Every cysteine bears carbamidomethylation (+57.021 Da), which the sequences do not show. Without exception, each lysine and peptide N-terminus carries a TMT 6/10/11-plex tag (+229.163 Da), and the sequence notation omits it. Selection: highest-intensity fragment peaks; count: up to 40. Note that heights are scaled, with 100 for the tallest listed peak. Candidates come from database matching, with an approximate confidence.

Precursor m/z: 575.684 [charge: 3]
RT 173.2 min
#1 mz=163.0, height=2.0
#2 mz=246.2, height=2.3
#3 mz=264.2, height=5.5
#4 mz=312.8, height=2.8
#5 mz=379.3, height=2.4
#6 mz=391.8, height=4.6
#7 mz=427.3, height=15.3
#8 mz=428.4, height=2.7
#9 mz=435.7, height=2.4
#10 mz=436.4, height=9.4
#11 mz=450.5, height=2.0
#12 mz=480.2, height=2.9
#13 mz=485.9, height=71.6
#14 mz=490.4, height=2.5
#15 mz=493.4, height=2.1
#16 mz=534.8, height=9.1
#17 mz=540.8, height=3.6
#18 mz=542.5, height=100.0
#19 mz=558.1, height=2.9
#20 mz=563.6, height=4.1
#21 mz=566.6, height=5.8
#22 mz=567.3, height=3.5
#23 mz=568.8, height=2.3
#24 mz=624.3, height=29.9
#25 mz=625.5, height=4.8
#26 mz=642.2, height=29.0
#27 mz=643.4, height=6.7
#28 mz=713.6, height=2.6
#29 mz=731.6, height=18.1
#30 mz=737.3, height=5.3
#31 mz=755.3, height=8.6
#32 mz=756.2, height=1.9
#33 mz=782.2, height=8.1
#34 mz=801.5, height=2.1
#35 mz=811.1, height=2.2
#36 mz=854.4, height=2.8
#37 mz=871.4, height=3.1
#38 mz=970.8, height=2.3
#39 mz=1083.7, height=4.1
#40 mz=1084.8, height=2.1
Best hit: VVTAISAVLPPLATGS (90%)
Modifications: only the fixed ones; Protein match: ORC1/DEAH AAA+ ATPase domain-containing protein (PAPYR_6595, A0ABQ8UJA0); Protein positions: 650-665; Taxon: Paratrimastix pyriformis; Precursor neutral mass: 1724.030 Da
Marked peaks: y2 (163.0) | y7 (642.2) | y8 (755.3) | y9 (854.4) | b7 (871.4) | b7++ (436.4) | b8++ (485.9) | b9 (1083.7) | b9++ (542.5) | b13++ (731.6) | b14++ (782.2) | y3-H2O (246.2) | y7-H2O (624.3) | y8-H2O (737.3) | b15-H2O++ (801.5) | y7 isotope (643.4) | y8 isotope (756.2) | b9 isotope (1084.8)

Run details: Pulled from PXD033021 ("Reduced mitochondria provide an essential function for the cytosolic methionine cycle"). Source species: Paratrimastix pyriformis. Peptides were generated by digestion with trypsin. Mass spectrometer Orbitrap Fusion, fragmentation CID. Fragment masses are of low resolution, good to about 0.5 m/z.